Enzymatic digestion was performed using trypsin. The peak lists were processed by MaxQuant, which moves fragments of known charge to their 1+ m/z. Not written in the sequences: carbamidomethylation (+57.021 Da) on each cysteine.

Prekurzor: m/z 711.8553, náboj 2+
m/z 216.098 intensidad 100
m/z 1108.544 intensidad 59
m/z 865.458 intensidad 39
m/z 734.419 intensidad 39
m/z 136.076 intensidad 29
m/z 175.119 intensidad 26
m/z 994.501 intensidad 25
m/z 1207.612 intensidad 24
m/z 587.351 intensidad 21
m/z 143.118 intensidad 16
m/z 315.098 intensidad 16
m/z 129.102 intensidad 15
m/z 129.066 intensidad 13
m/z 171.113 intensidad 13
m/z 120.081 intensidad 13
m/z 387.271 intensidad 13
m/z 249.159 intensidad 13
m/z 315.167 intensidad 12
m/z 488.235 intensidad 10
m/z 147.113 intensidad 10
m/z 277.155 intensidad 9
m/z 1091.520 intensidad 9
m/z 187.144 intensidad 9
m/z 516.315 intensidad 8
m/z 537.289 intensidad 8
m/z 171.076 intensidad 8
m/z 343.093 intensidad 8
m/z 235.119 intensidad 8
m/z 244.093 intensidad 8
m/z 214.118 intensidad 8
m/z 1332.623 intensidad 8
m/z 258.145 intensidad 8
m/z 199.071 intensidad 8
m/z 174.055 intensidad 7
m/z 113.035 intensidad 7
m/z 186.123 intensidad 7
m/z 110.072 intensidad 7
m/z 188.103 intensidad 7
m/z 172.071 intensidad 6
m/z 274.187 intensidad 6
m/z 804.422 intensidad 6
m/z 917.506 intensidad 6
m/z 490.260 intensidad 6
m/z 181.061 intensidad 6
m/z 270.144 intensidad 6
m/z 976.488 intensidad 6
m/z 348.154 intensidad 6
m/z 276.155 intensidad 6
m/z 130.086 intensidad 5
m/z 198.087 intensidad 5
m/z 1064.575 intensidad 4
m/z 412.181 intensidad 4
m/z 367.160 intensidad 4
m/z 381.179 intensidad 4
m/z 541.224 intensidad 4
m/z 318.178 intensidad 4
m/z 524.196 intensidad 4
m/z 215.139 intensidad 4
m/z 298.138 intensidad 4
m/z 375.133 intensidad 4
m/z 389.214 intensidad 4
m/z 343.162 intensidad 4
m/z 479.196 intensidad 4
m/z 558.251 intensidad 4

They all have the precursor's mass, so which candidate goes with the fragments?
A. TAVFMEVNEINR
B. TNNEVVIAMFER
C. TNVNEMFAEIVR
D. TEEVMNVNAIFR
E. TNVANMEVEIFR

It is C, TNVNEMFAEIVR. How many b and y ions does each candidate match? 1 for A, 5 for B, 13 for C, 1 for D and 5 for E.

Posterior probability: 99%
Marked peaks: 120.081: imm. F | 175.119: y(1) | 186.123: int(NV-CO) | 188.103: a(2) | 198.087: b(2)-H2O | 199.071: b(2)-NH3 | 214.118: int(NV) | 216.098: b(2) | 244.093: int(NE) | 274.187: y(2) | 298.138: b(3)-NH3 | 315.167: b(3) | 343.162: int(VNE) | 348.154: int(FAE) | 375.133: int(NEM) | 387.271: y(3) | 412.181: b(4)-NH3 | 479.196: int(EMFA) | 516.315: y(4) | 541.224: b(5)-NH3 | 558.251: b(5) | 587.351: y(5) | 734.419: y(6) | 865.458: y(7) | 976.488: y(8)-H2O | 994.501: y(8) | 1091.520: y(9)-NH3 | 1108.544: y(9) | 1207.612: y(10)